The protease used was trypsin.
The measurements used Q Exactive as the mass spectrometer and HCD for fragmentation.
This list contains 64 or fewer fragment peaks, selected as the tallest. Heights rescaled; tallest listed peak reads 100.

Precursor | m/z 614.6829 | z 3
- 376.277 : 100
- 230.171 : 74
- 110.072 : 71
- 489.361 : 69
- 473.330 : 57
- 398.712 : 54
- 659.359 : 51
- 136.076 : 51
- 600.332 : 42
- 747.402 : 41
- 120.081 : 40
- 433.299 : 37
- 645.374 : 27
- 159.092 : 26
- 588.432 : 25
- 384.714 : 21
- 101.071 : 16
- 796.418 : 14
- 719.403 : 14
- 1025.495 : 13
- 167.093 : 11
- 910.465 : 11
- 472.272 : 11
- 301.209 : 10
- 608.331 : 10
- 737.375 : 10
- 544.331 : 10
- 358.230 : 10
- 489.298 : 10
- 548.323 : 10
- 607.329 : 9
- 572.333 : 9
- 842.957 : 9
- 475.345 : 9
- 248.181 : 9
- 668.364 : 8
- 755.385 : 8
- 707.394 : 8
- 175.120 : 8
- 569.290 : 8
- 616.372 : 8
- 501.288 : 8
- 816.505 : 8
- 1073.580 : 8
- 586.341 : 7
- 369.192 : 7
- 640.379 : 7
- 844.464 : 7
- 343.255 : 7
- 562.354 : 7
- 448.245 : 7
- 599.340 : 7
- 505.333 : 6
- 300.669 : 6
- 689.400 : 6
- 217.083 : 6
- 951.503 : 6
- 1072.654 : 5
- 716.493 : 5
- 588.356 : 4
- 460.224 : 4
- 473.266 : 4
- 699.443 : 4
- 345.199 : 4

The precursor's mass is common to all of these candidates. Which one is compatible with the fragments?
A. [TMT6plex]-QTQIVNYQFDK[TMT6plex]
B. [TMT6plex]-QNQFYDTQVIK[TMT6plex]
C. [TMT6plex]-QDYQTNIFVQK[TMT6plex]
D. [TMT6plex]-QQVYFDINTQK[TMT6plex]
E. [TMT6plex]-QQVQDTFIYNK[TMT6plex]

B = [TMT6plex]-QNQFYDTQVIK[TMT6plex]. Matched fragment ions of the b and y series: 2 for A, 11 for B, 3 for C, 2 for D and 2 for E.

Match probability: 0.90
Marked peaks: imm Q = 101.071, imm F = 120.081, imm Y = 136.076, intact tag = 230.171, b1 = 358.230, y1 = 376.277, b2 = 472.272, y2 = 489.361, y7++ = 548.323, a3 = 572.333, y3 = 588.432, b3 = 600.332, y4 = 716.493, a4 = 719.403, b4 = 747.402, b5 = 910.465, b6 = 1025.495